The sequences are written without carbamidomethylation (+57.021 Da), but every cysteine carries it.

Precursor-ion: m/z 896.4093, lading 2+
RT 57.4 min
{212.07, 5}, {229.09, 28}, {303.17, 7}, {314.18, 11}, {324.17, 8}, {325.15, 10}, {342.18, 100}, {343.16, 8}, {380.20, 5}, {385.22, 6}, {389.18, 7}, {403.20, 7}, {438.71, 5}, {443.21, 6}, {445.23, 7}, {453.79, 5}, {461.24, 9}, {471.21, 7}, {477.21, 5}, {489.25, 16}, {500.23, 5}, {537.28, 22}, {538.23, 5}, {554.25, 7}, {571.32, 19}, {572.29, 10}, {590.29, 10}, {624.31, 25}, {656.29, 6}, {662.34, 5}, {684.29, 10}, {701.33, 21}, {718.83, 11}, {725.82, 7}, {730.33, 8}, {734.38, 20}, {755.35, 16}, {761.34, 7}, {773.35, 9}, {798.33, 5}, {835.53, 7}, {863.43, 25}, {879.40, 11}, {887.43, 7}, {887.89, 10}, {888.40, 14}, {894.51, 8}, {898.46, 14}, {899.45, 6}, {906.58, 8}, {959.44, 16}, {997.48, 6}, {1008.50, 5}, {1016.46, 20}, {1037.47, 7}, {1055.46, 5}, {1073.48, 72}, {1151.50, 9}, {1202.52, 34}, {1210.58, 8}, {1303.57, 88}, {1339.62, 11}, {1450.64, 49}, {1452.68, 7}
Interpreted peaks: 303.17 [y2 +QR]; 537.28 [y4 +SF]; 624.31 [y5 +S]; 755.35 [y6 +M]; 959.44 [y8 +GF]; 1016.46 [y9 +G]; 1073.48 [y10 +G]; 1202.52 [y11 +E]; 1303.57 [y12 +T]; 1450.64 [y13 +F]; 725.82 [y13(2+)]; 229.09 [b2 +NN]; 342.18 [b3 +L]; 489.25 [b4 +F]; 590.29 [b5 +T]; 1037.47 [b10]; 471.21 [y8-18(2+)]; 1055.46 [y10-18]; 773.35 [y14-18(2+)]; 212.07 [b2-17]; 324.17 [b3-18]; 325.15 [b3-17]; 572.29 [b5-18]; 701.33 [b6-18]; 1151.50 [b11-17]; 314.18 [a3]; 887.89 [precursor-17(2+)]; 888.40 [precursor-17(2+) M+1]
Candidates, best first:
  NNLFTEGGGFMSSFQR	99%
Modified residues: none
Formula: C78H114N22O25S
Explained intensity: 68%

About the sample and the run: The sample originates from Arabidopsis thaliana. The sample: extract: IgG bead affinity purification, in-gel tryptic digest. The protease used was trypsin. MS/MS acquired on maXis.